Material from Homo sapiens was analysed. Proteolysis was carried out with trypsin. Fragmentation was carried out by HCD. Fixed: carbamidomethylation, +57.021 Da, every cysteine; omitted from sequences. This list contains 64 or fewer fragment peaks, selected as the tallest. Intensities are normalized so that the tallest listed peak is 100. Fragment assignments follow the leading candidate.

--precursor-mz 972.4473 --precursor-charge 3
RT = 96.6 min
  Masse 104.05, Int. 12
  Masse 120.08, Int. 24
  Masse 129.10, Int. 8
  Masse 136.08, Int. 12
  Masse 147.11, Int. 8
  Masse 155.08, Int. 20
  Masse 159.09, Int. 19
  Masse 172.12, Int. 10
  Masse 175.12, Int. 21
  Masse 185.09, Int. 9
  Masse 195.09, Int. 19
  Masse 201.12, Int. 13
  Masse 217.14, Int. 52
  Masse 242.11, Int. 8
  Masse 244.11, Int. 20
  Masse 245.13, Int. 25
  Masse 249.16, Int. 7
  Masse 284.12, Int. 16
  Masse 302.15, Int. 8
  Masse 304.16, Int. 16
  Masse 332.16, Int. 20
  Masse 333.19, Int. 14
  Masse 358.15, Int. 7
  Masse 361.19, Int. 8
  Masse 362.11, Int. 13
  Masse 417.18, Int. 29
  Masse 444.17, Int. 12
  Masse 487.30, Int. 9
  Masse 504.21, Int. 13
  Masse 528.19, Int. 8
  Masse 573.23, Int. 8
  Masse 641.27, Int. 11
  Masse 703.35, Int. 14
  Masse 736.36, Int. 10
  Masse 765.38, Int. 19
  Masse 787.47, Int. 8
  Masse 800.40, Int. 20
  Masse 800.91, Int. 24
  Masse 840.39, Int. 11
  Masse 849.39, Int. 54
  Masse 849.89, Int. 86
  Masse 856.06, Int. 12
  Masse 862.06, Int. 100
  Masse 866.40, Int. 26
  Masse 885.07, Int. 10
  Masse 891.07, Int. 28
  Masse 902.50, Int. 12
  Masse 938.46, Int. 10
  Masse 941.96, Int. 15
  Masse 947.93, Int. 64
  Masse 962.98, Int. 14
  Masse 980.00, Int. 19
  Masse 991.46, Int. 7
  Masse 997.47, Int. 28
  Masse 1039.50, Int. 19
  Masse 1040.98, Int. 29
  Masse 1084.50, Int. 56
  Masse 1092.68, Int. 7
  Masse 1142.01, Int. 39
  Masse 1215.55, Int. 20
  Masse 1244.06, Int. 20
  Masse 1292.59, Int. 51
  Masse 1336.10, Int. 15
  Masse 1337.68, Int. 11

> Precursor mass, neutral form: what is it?
Multiplying (m/z − 1.00728) by 3 gives a neutral mass of 2914.320 Da.

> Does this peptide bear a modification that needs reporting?
No, there is none to report.

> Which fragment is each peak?
175.12 (y1), 304.16 (y2), 765.38 (y13++), 866.40 (y15++), 947.93 (y16++), 997.47 (y17++), 1040.98 (y18++), 1084.50 (y19++), 1142.01 (y20++), 1215.55 (y21++), 1244.06 (y22++), 1292.59 (y23++), 862.06 (y23+++), 1336.10 (y24++), 891.07 (y24+++), 245.13 (b2), 332.16 (b3), 217.14 (a2), 155.08 (internal PG), 185.09 (internal SP), 201.12 (internal LS), 242.11 (internal SPG), 302.15 (internal PGF), 417.18 (internal PGFD), 504.21 (internal PGFDS), 104.05 (immonium M), 120.08 (immonium F), 136.08 (immonium Y)

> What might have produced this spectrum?
MLSPGFDSSVYSDLCEAAEAVRPEER
Probability correct: 99%